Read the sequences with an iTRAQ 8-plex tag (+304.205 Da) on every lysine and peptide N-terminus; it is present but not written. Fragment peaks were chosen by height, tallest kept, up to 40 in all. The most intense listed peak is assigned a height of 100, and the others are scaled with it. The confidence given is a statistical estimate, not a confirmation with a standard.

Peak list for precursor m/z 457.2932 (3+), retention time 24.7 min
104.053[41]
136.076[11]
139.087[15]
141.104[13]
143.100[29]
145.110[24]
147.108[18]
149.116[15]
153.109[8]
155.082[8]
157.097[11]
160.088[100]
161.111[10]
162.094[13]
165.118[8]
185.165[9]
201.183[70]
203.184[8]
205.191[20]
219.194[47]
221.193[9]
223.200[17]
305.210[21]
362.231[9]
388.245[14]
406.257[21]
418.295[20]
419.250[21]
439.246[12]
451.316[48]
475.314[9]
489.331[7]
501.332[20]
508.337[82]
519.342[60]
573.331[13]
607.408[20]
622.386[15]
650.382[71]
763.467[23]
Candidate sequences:
1. TLMLVGK (confidence 99%)
Error: -3.4 ppm
Share of listed intensity explained: 44%
Bonds covered: 6 of 6
Species: Acanthochromis polyacanthus
Observed mass: 1368.858 Da
Order not fixed by the main ion series: none
Assignments: [(104.053, "Imm-M"), (157.097, "internal VG"), (305.210, "cleaved tag"), (406.257, "b1"), (451.316, "y1"), (501.332, "b2-H2O"), (508.337, "y2"), (519.342, "b2"), (607.408, "y3"), (622.386, "a3"), (650.382, "b3"), (763.467, "b4")]

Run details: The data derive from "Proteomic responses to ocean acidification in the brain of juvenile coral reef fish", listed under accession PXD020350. Organism(s): Acanthochromis polyacanthus. The sample: material: whole brain; time: juvenile, 5 weeks old; extract: protein, tryptic peptides, SCX fractionated; mixed channels: control and elevated CO2 (short-term, long-term, inter-generational) for sensitive and tolerant parental phenotypes. Proteolytic enzyme: trypsin. The instrument was Q Exactive HF.